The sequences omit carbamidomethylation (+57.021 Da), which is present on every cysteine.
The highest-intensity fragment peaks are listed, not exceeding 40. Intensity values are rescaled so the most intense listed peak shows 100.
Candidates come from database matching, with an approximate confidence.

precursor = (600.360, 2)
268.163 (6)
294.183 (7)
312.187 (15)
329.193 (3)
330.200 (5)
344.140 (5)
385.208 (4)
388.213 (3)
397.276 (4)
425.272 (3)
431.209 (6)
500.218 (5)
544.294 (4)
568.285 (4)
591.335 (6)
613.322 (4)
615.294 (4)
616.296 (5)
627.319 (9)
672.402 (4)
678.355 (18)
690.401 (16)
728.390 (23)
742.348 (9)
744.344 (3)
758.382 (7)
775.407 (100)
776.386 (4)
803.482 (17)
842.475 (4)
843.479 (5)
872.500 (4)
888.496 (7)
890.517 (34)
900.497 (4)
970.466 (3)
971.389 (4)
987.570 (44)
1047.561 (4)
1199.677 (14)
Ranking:
#1 VLPSITSEILK (0.90)
Modified residues: none | Elemental formula: C55H98N12O17 | Calculated mass: 1198.7173 Da | Cleavages seen: 4 of 10 | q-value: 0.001 | Protein: Prohibitin (1700071K01Rik, Q3V2K0) | Protein's organism: Mus musculus | Order taken from the database: V1-L2, T6-K11
Fragment annotation: 615.294 [internal PSITSE] | 672.402 [y6-H2O] | 690.401 [y6] | 803.482 [y7] | 872.500 [y8-H2O] | 890.517 [y8] | 987.570 [y9]

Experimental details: The sample was prepared from Mus musculus. Recorded for this sample: material: sperm from caudal epididymis; time: 8 weeks old; multiplexed genotypes: Tmem232 knockout and wild type. Cleavage enzyme: trypsin. The measurements were made on timsTOF Pro. Note that fragments of known charge are reported as if singly charged.